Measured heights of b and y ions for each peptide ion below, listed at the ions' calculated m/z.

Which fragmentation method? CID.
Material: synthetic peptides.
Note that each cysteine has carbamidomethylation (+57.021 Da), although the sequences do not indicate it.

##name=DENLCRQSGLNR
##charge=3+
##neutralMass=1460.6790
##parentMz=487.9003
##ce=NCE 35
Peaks
mz 175.119 intens 0.040 y1
mz 201.627 intens 0.050 y3(2+)
mz 245.077 intens 0.250 b2
mz 273.653 intens 0.010 y5(2+)
mz 289.162 intens 0.040 y2
mz 337.683 intens 0.010 y6(2+)
mz 359.120 intens 0.150 b3
mz 394.671 intens 0.100 b6(2+)
mz 402.246 intens 0.090 y3
mz 415.733 intens 0.370 y7(2+)
mz 458.701 intens 0.110 b7(2+)
mz 459.267 intens 0.400 y4
mz 472.204 intens 0.200 b4
mz 495.749 intens 0.620 y8(2+)
mz 502.217 intens 0.290 b8(2+)
mz 530.727 intens 0.040 b9(2+)
mz 546.299 intens 0.260 y5
mz 552.291 intens 0.280 y9(2+)
mz 587.269 intens 0.040 b10(2+)
mz 609.312 intens 1.000 y10(2+)
mz 632.234 intens 0.060 b5
mz 644.291 intens 0.020 b11(2+)
mz 673.833 intens 0.010 y11(2+)
mz 674.358 intens 0.090 y6
mz 788.336 intens 0.020 b6

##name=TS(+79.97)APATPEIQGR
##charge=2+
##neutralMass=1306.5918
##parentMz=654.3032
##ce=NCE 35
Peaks
mz 232.140 intens 0.030 y2
mz 269.053 intens 0.020 b2
mz 340.090 intens 0.060 b3
mz 360.199 intens 0.100 y3
mz 400.717 intens 0.020 y7(2+)
mz 473.283 intens 0.070 y4
mz 484.762 intens 0.500 y9(2+)
mz 508.180 intens 0.070 b5
mz 520.280 intens 0.070 y10(2+)
mz 602.326 intens 0.020 y5
mz 603.779 intens 0.020 y11(2+)
mz 609.228 intens 0.090 b6
mz 699.378 intens 1.000 y6
mz 800.426 intens 0.190 y7
mz 835.323 intens 0.020 b8
mz 871.463 intens 0.040 y8
mz 948.407 intens 0.010 b9
mz 968.516 intens 0.330 y9
mz 1039.553 intens 0.030 y10
mz 1076.466 intens 0.010 b10

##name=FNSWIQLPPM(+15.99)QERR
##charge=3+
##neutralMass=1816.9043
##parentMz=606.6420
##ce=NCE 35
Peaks
mz 175.119 intens 0.020 y1
mz 262.119 intens 0.190 b2
mz 294.664 intens 0.020 y4(2+)
mz 331.220 intens 0.070 y2
mz 349.151 intens 0.050 b3
mz 368.182 intens 0.010 y5(2+)
mz 416.708 intens 0.030 y6(2+)
mz 460.263 intens 0.040 y3
mz 465.235 intens 0.430 y7(2+)
mz 521.777 intens 0.280 y8(2+)
mz 535.230 intens 0.100 b4
mz 585.806 intens 0.500 y9(2+)
mz 588.321 intens 0.250 y4
mz 642.348 intens 0.560 y10(2+)
mz 648.314 intens 0.070 b5
mz 735.357 intens 0.520 y5
mz 776.373 intens 0.030 b6
mz 778.904 intens 1.000 y12(2+)
mz 822.404 intens 0.030 b13(2+)
mz 832.409 intens 0.020 y6
mz 835.925 intens 0.120 y13(2+)
mz 889.457 intens 0.040 b7
mz 986.509 intens 0.050 b8
mz 1083.562 intens 0.030 b9

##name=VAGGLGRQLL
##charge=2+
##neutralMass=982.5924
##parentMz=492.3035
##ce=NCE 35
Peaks
mz 171.113 intens 0.084 b2
mz 228.134 intens 0.032 b3
mz 245.186 intens 0.063 y2
mz 285.156 intens 0.042 b4
mz 350.229 intens 0.021 y6(2+)
mz 370.214 intens 0.263 b8(2+)
mz 373.245 intens 0.032 y3
mz 378.740 intens 0.042 y7(2+)
mz 398.240 intens 0.316 b5
mz 407.251 intens 0.400 y8(2+)
mz 426.756 intens 1.000 b9(2+)
mz 442.769 intens 0.168 y9(2+)
mz 455.261 intens 0.084 b6
mz 529.346 intens 0.053 y4
mz 586.367 intens 0.674 y5
mz 611.362 intens 0.063 b7
mz 699.451 intens 0.769 y6
mz 739.421 intens 0.189 b8
mz 756.473 intens 0.084 y7
mz 813.494 intens 0.516 y8
mz 852.505 intens 0.116 b9
mz 884.531 intens 0.074 y9

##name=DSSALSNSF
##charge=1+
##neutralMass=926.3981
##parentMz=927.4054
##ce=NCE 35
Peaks
mz 361.135 intens 0.040 b4
mz 367.161 intens 0.020 y3
mz 454.193 intens 0.110 y4
mz 474.219 intens 0.330 b5
mz 561.251 intens 0.240 b6
mz 567.277 intens 0.190 y5
mz 638.314 intens 0.110 y6
mz 675.294 intens 0.210 b7
mz 725.346 intens 0.120 y7
mz 762.326 intens 1.000 b8
mz 812.378 intens 0.010 y8

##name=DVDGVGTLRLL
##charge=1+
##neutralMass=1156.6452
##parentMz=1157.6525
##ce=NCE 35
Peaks
mz 828.530 intens 1.000 y8
mz 913.474 intens 0.070 b9
mz 943.557 intens 0.020 y9
mz 1026.558 intens 0.060 b10
mz 1042.625 intens 0.370 y10

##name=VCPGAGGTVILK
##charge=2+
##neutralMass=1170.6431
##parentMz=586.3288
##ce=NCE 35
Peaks
mz 260.106 intens 0.260 b2
mz 456.779 intens 0.320 y10(2+)
mz 485.218 intens 0.030 b5
mz 536.795 intens 0.040 y11(2+)
mz 687.440 intens 0.050 y7
mz 815.499 intens 0.030 y9
mz 912.551 intens 1.000 y10
mz 1025.545 intens 0.010 b11

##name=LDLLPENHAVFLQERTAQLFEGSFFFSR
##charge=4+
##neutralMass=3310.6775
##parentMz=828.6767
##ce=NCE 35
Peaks
mz 262.151 intens 0.030 y2
mz 342.202 intens 0.070 b3
mz 409.219 intens 0.140 y3
mz 455.286 intens 0.050 b4
mz 488.730 intens 0.020 y8(2+)
mz 551.798 intens 0.020 b10(2+)
mz 552.339 intens 0.020 b5
mz 556.288 intens 0.450 y4
mz 562.264 intens 0.020 y9(2+)
mz 618.806 intens 0.020 y10(2+)
mz 625.332 intens 0.040 b11(2+)
mz 626.335 intens 0.020 b16(3+)
mz 650.014 intens 0.020 b17(3+)
mz 650.655 intens 0.020 y16(3+)
mz 681.382 intens 0.030 b6
mz 682.835 intens 0.050 y11(2+)
mz 688.350 intens 0.010 y17(3+)
mz 692.701 intens 0.260 b18(3+)
mz 703.356 intens 0.230 y5
mz 718.354 intens 0.010 y12(2+)
mz 730.395 intens 0.480 b19(3+)
mz 737.372 intens 0.020 y18(3+)
mz 745.904 intens 0.040 b13(2+)
mz 768.878 intens 0.010 y13(2+)
mz 770.395 intens 0.060 y19(3+)
mz 779.418 intens 0.160 b20(3+)
mz 790.388 intens 0.150 y6
mz 794.074 intens 0.030 y20(3+)
mz 795.425 intens 0.030 b7
mz 810.425 intens 0.100 b14(2+)
mz 841.439 intens 0.090 b22(3+)
mz 847.410 intens 0.540 y7
mz 870.450 intens 0.210 b23(3+)
mz 877.775 intens 0.040 y22(3+)
mz 888.476 intens 0.050 b15(2+)
mz 911.450 intens 0.030 y15(2+)
mz 919.473 intens 0.090 b24(3+)
mz 920.789 intens 0.040 y23(3+)
mz 938.999 intens 0.050 b16(2+)
mz 953.140 intens 0.790 y24(3+)
mz 974.518 intens 0.180 b17(2+)
mz 975.479 intens 0.130 y16(2+)
mz 976.452 intens 0.410 y8
mz 990.835 intens 0.140 y25(3+)
mz 1003.521 intens 0.050 b9
mz 1017.519 intens 0.140 b26(3+)
mz 1028.529 intens 0.210 y26(3+)
mz 1032.021 intens 0.030 y17(2+)
mz 1038.547 intens 0.830 b18(2+)
mz 1046.529 intens 0.200 b27(3+)
mz 1066.872 intens 0.030 y27(3+)
mz 1095.089 intens 1.000 b19(2+)
mz 1102.589 intens 0.040 b10
mz 1105.555 intens 0.090 y18(2+)
mz 1123.521 intens 0.080 y9
mz 1155.089 intens 0.020 y19(2+)
mz 1168.624 intens 0.290 b20(2+)
mz 1190.608 intens 0.010 y20(2+)
mz 1233.145 intens 0.070 b21(2+)
mz 1261.656 intens 0.040 b22(2+)
mz 1305.172 intens 0.040 b23(2+)
mz 1378.706 intens 0.020 b24(2+)

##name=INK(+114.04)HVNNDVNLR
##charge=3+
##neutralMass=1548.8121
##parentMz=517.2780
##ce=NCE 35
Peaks
mz 175.119 intens 0.052 y1
mz 201.627 intens 0.021 y3(2+)
mz 228.134 intens 0.094 b2
mz 288.203 intens 0.042 y2
mz 304.169 intens 0.052 b4(2+)
mz 353.703 intens 0.104 b5(2+)
mz 365.696 intens 0.031 y6(2+)
mz 402.246 intens 0.490 y3
mz 410.725 intens 0.135 b6(2+)
mz 422.717 intens 0.052 y7(2+)
mz 467.746 intens 0.240 b7(2+)
mz 470.272 intens 0.083 b3
mz 472.251 intens 0.146 y8(2+)
mz 501.314 intens 0.521 y4
mz 525.260 intens 0.052 b8(2+)
mz 540.781 intens 0.219 y9(2+)
mz 574.794 intens 0.104 b9(2+)
mz 607.331 intens 0.177 b4
mz 616.341 intens 0.313 y5
mz 631.815 intens 0.052 b10(2+)
mz 661.850 intens 0.667 y10(2+)
mz 688.357 intens 0.062 b11(2+)
mz 706.399 intens 0.083 b5
mz 718.871 intens 1.000 y11(2+)
mz 730.384 intens 0.240 y6
mz 820.442 intens 0.031 b6
mz 844.427 intens 0.177 y7
mz 943.496 intens 0.031 y8
mz 1080.554 intens 0.021 y9